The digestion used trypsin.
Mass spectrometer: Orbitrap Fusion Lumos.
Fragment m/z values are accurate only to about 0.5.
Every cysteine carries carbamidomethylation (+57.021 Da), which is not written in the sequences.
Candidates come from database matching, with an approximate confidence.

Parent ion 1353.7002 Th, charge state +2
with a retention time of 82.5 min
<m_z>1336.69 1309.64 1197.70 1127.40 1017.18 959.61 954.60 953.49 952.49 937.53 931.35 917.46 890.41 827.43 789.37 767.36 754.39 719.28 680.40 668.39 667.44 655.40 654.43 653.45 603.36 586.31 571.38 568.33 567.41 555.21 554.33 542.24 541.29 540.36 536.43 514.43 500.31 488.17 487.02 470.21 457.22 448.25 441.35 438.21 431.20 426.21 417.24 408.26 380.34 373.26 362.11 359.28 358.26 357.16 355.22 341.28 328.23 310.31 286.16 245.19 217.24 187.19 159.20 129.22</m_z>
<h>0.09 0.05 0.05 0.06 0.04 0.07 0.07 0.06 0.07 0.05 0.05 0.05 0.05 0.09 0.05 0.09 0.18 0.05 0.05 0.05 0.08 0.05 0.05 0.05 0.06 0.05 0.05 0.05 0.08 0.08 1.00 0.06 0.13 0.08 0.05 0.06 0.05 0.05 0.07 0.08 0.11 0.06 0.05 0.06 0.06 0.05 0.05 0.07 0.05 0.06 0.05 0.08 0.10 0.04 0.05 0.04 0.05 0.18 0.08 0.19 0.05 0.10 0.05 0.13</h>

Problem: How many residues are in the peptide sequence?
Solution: 24 amino acid residues.

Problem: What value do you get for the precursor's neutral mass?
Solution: In daltons, 2705.386, from (m/z − 1.00728) × 2.

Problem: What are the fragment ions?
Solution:
129.22 y1-H2O
159.20 a2
187.19 b2
310.31 y2
431.20 b4
457.22 y3
536.43 y4-H2O
541.29 b5-H2O
554.33 y4
555.21 y4 iso1
667.44 y5
754.39 y6
789.37 b7
917.46 b8
952.49 y8
959.61 y17²⁺
1017.18 y18²⁺
1127.40 b10
1336.69 b12-H2O

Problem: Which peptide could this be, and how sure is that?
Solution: SVDEQDDKPLKVEGVDVVSLPFYK, confident

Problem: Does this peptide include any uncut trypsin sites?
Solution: The peptide has 1, after K11.

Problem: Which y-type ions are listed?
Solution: y2, y3, y4, y5, y6, y8, y17 and y18.